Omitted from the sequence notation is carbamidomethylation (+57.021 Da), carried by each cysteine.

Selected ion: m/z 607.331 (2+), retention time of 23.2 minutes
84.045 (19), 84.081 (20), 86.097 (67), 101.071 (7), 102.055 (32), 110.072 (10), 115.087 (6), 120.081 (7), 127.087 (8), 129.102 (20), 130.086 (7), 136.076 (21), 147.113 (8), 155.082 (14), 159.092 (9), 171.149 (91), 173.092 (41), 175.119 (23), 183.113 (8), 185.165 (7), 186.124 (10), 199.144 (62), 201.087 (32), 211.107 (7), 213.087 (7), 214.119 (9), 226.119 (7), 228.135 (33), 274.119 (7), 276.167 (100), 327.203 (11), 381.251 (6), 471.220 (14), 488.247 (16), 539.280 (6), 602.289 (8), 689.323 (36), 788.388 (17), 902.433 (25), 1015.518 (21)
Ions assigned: 86.097 Imm-L/I; 171.149 a2; 175.119 y1; 186.124 internal NV-CO; 199.144 b2; 213.087 internal PD; 214.119 internal NV; 228.135 internal LN; 276.167 y2; 327.203 internal VLN; 471.220 y4-NH3; 488.247 y4; 602.289 y5; 689.323 y6; 788.388 y7; 902.433 y8; 1015.518 y9
Top hit: VVLNVSNPDTR (firm)
Modified residues: none; Molecular formula: C51H88N16O18; Calculated mass: 1212.6463 Da; Explained intensity: 64%; Bonds covered: 8 of 10; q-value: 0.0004; Observed mass: 1212.647 Da

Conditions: enzyme=trypsin. For these spectra the fragmentation method was HCD.